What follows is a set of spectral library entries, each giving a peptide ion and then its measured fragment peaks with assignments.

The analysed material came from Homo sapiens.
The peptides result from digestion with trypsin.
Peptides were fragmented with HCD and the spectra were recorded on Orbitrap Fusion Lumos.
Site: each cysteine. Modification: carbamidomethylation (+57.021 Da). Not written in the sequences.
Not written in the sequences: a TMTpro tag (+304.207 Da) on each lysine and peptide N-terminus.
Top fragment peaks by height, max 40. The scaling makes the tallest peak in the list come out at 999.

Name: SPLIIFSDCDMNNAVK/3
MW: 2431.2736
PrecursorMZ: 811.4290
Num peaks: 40
120.080 154 F immonium
136.075 48
178.324 67
229.093 39 internal NN
230.169 57
233.180 39
276.064 96 internal DC
300.130 39 internal NNA
305.214 113 tag ion
324.227 43 internal PLI
358.237 59
364.251 36 a1
388.287 44
391.091 47 internal DCD
392.246 320 b1
414.779 52
418.299 105
450.317 55
451.319 682 y1
478.123 78 internal SDCD
549.382 38
550.388 448 y2
574.388 97 a3
581.362 76
601.380 47
602.383 601 b3
621.424 188 y3
625.191 56
680.430 92
687.472 120 a4
714.464 74
715.466 999 b4
735.468 108 y4
800.556 47 a5
828.550 537 b5
832.484 52 y5-17
849.510 81 y5
975.618 148 b6
1177.676 78 b8
1452.732 68 b10
Conf.: confident

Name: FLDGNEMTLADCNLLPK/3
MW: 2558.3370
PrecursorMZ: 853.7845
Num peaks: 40
178.325 63
215.084 25
230.169 24
274.689 54 y2^2
275.080 67 internal CN
276.064 51 internal DC
305.213 33 tag ion
344.126 23
388.164 52 internal CNL
388.287 37
390.106 42 internal DCN
426.231 32
451.318 143 y1
452.281 102 b1
481.747 32
490.752 123
503.189 42 internal DCNL
547.369 47
548.371 999 y2
565.365 98 b2
574.227 51
589.279 59
597.791 97
606.796 64
654.332 31
661.455 133 y3
680.392 148 b3
737.413 59 b4
774.538 28 y4
851.456 149 b5
952.502 30 a6
980.497 337 b6
1111.537 147 b7
1168.562 32
1194.575 171 b8-18
1212.585 134 b8
1307.657 43 b9-18
1325.668 60 b9
1396.706 57 b10
1511.733 39 b11
Conf.: confident